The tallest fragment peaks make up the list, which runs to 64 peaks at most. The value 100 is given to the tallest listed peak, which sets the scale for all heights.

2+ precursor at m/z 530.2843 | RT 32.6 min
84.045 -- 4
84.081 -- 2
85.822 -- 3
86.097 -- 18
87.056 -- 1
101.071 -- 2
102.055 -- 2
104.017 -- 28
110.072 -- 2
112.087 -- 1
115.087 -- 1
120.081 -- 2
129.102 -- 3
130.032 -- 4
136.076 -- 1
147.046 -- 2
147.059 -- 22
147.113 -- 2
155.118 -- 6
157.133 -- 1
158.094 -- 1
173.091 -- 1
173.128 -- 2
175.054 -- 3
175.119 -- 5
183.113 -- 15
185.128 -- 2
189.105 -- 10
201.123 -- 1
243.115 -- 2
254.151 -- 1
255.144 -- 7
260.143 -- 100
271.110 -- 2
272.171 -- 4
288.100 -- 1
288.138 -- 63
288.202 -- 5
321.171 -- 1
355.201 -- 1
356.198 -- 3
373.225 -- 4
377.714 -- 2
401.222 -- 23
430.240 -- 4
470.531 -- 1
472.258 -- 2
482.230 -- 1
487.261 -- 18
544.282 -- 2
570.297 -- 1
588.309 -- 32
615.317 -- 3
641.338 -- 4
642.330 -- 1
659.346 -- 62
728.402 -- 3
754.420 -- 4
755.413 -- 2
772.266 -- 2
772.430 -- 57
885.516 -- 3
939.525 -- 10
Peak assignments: 175.119 [y1], 272.171 [y2], 430.240 [y4], 487.261 [y5], 588.309 [y6], 659.346 [y7], 772.430 [y8], 885.516 [y9], 288.138 [b2], 401.222 [b3], 472.258 [b4], 158.094 [y1-NH3], 255.144 [y2-NH3], 570.297 [y6-H2O], 641.338 [y7-H2O], 321.171 [y7-H2O 2+], 754.420 [y8-H2O], 377.714 [y8-H2O 2+], 147.059 [a1], 260.143 [a2], 157.133 [internal-IA-CO], 173.091 [internal-AT], 185.128 [internal-IA], 86.097 [L/I immonium], 112.087 [R-NH3 immonium]
Sequence: C[+71.0371]LIATGGTPR
Probability correct: 99%
Molecular formula: C44H78N14O14S; Mass error: -0.2 ppm; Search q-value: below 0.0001; Protein match: Apoptosis-inducing factor 1, mitochondrial (AIFM1, A0AAA9SP56); Position in protein: 256-265; Species: Bos taurus; Measured neutral mass: 1058.554 Da; Stretches of unproven order: G7-T8

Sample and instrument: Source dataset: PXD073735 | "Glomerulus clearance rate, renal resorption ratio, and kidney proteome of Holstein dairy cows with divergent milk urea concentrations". Organism: Bos taurus. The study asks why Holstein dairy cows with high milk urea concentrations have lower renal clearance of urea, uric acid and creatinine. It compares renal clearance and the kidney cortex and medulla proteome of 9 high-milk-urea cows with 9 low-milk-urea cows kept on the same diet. Sample conditions: strain: German Holstein; material: kidney cortex and medulla; medium: total mixed ration, 15% crude protein. Proteins were proteolysed with trypsin. The measurements were made on Q Exactive HF.